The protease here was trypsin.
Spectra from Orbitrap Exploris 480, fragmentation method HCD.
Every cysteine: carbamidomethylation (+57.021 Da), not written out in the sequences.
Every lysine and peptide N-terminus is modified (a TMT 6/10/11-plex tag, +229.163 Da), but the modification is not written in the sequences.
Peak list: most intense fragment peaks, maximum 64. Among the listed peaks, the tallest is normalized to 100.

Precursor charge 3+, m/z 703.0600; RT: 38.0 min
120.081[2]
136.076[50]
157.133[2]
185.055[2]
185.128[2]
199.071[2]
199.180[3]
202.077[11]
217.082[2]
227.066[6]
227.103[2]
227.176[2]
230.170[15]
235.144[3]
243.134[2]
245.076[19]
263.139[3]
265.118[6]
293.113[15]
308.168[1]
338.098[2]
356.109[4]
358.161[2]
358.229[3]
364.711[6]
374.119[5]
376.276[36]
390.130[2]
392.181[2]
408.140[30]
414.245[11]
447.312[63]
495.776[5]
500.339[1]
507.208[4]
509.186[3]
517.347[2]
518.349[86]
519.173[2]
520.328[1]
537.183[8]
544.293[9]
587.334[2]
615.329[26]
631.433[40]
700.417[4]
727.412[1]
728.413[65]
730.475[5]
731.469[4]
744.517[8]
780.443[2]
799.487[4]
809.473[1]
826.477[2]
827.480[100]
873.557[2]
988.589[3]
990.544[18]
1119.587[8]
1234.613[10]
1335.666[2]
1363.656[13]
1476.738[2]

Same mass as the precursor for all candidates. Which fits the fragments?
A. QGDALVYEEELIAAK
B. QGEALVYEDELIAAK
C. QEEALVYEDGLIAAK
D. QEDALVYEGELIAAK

Answer: B, QGEALVYEDELIAAK. The number of matched b and y ions is 10 for A, 17 for B, 8 for C and 10 for D.

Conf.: 0.99
Labelled peaks: 136.08 imm Y; 157.13 int AL-28; 185.13 int AL; 199.18 int LI-28; 217.08 int ED-28; 227.07 int ED-18; 227.18 int LI; 230.17 cleaved tag; 235.14 int VY-28; 243.13 int EL; 245.08 int ED; 263.14 int VY; 265.12 int YE-28; 293.11 int YE; 356.11 int EDE-18; 358.16 int DEL; 358.23 b1; 374.12 int EDE; 376.28 y1; 390.13 int YED-18; 392.18 int VYE; 408.14 int YED; 447.31 y2; 500.34 y3-18; 507.21 int VYED; 518.35 y3; 537.18 int YEDE; 544.29 b3; 587.33 a4; 615.33 b4; 631.43 y4; 700.42 a5; 728.41 b5; 744.52 y5; 799.49 a6; 809.47 b6-18; 827.48 b6; 873.56 y6; 988.59 y7; 990.54 b7; 1119.59 b8; 1234.61 b9; 1335.67 a10; 1363.66 b10; 1476.74 b11